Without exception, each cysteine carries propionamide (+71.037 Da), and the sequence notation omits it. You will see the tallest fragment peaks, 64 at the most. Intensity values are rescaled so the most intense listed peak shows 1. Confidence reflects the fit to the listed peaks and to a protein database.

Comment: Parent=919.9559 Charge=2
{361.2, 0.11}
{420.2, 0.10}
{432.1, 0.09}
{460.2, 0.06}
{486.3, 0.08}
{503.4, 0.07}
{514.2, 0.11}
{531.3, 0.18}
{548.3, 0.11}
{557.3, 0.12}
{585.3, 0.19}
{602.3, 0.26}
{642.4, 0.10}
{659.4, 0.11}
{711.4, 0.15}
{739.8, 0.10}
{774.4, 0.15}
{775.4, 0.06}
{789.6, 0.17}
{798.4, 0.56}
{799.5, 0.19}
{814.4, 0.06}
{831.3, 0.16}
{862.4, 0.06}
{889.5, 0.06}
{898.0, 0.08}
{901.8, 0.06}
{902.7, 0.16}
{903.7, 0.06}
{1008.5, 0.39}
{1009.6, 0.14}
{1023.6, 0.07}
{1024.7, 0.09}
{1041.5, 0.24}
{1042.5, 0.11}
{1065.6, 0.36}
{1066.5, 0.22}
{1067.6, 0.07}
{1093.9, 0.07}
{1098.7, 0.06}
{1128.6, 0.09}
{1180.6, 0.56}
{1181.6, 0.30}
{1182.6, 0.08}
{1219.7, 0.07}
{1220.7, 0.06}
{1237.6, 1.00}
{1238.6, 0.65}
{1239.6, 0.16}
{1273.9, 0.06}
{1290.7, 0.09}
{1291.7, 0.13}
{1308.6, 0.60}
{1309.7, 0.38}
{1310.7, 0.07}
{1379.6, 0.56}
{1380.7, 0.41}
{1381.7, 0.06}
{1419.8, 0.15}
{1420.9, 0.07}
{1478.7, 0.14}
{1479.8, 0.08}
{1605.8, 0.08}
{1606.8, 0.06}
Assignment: FNVVAAGN[Deamidated]GPISYQWSK
Reliability: 99%
Lower-ranked matches: none
Mods: deamidation on N8
Chemical formula: C85H123N21O25
Precursor mass error: -1.4 ppm
Intensity explained: 86%
Bonds covered: 13 of 16
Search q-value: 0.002
Assigned peaks: 361.2 b3+, 420.2 y3+, 460.2 b4+, 503.4 a5+, 514.2 b5-NH3+, 531.3 b5+, 548.3 y4+, 585.3 b6-NH3+, 602.3 b6+, 642.4 b7-NH3+, 659.4 b7+, 711.4 y5+, 739.8 y14++, 774.4 b8+, 775.4 b8+ isotope, 789.6 y15++, 798.4 y6+, 799.5 y6+ isotope, 814.4 b9-NH3+, 831.3 b9+, 1008.5 y8+, 1009.6 y8+ isotope, 1023.6 b11-H2O+, 1041.5 b11+, 1042.5 b11+ isotope, 1065.6 y9+, 1066.5 y9+ isotope, 1128.6 b12+, 1180.6 y10+, 1181.6 y10+ isotope, 1219.7 y11-H2O+, 1220.7 y11-H2O+ isotope, 1237.6 y11+, 1238.6 y11+ isotope, 1291.7 b13+, 1308.6 y12+, 1309.7 y12+ isotope, 1379.6 y13+, 1380.7 y13+ isotope, 1419.8 b14+, 1420.9 b14+ isotope, 1478.7 y14+, 1479.8 y14+ isotope, 1605.8 b15+, 1606.8 b15+ isotope

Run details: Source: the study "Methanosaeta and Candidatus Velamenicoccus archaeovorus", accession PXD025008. Sample conditions: run type: fraction series; organism: Methanosaeta and Candidatus Velamenicoccus archaeovorus (enrichment culture); material: cells; medium: methanogenic medium with limonene as carbon source; fraction: gel slice 02. Enzyme: trypsin. Precursors were fragmented using CID; instrument: LTQ Orbitrap Velos. The fragment scans are low resolution (about ±0.5 m/z).